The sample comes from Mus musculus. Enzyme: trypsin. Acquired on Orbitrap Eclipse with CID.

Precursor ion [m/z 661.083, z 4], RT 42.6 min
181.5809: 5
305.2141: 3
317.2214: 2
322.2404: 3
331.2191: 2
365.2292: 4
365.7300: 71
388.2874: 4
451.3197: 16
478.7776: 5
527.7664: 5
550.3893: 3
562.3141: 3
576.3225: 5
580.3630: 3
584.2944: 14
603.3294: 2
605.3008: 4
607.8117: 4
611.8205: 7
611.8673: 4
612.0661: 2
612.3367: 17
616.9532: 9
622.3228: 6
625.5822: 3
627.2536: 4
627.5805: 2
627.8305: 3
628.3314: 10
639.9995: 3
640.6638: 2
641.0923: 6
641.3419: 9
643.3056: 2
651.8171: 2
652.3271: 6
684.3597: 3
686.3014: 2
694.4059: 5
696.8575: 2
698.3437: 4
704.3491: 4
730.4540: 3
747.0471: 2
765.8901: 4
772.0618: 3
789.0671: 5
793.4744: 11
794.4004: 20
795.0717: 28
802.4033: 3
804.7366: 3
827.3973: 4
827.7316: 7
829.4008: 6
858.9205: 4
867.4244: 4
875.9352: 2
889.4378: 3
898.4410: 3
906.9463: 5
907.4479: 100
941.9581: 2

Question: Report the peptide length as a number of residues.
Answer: Length: 17 residues.

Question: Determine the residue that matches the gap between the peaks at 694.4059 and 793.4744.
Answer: Observed 99.0685, residue mass 99.0684, matched to valine (V).

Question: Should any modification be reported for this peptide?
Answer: Affirmative: a TMTpro tag on the N-terminus, phosphorylation on S4 and a TMTpro tag on K17.

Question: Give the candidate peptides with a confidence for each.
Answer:
1. [+304.2071]-RTVS[+79.9663]PEGYSERSDVNEK[+304.2071]	0.99

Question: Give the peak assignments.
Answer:
- 907.4479: y13++
- 365.7300: b4-H3PO4++
- 794.4004: y11++
- 451.3197: y1
- 793.4744: y4
- 616.9532: b13+++
- 694.4059: y3
- 576.3225: y7++
- 478.7776: b6-H3PO4++
- 527.7664: b6++
- 605.3008: y13+++
- 858.9205: y12++
- 765.8901: y10++
- 898.4410: y13-H2O++
- 580.3630: y2
- 730.4540: b4-H3PO4
- 305.2141: tag ion
- 684.3597: y9++
- 696.8575: b10-H3PO4++
- 331.2191: b3++
- 875.9352: b13-H3PO4++
- 941.9581: y14-H3PO4++

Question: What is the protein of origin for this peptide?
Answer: NK-tumor recognition protein (Nktr, P30415), residues 252 to 268.